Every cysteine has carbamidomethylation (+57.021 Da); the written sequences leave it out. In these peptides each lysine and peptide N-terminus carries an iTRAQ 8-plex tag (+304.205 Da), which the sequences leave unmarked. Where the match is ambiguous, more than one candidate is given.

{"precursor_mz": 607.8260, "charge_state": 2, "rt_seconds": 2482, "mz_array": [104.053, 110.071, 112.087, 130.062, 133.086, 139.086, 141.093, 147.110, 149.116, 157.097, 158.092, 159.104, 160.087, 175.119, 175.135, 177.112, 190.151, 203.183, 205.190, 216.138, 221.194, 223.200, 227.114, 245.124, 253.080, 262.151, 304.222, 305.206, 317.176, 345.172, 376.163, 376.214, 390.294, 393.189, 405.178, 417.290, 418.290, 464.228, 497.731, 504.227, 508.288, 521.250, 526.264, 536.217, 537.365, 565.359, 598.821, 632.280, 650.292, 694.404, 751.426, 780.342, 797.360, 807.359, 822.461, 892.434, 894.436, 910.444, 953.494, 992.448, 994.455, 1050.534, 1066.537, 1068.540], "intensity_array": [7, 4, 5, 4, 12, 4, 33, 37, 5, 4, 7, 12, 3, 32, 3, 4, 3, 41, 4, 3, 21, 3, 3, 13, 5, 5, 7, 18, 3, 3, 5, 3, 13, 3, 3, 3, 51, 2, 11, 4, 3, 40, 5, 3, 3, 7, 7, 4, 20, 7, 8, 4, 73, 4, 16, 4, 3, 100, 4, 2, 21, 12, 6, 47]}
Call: IFEGAMSR
Certainty: 99%
Other candidates: none close
Modified residues: only the fixed ones
Precursor mass error: -4.7 ppm
Intensity explained: 43%
Protein's organism: Penaeus vannamei
Measured neutral mass: 1213.637 Da
Order not fixed by the main ion series: none
Peak annotations: 104.053 (imm M); 112.087 (imm R-NH3); 158.092 (y_1-NH3); 175.119 (y_1); 245.124 (y_2-NH3); 262.151 (y_2); 376.163 (y_3-NH3); 390.294 (a_1); 393.189 (y_3); 405.178 (internal FEGA); 418.290 (b_1); 464.228 (y_4); 504.227 (y_5-NH3); 521.250 (y_5); 537.365 (a_2); 565.359 (b_2); 598.821 (precursor-H2O++); 632.280 (y_6-H2O); 650.292 (y_6); 694.404 (b_3); 751.426 (b_4); 780.342 (y_7-NH3); 797.360 (y_7); 822.461 (b_5); 953.494 (b_6)

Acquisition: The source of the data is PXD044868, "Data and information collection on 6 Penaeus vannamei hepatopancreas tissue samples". Organism(s): Penaeus vannamei. Recorded for this sample: material: hepatopancreas; treatment: white spot syndrome virus infection; time: 12 h post infection. Digested with trypsin. Recorded on Q Exactive HF.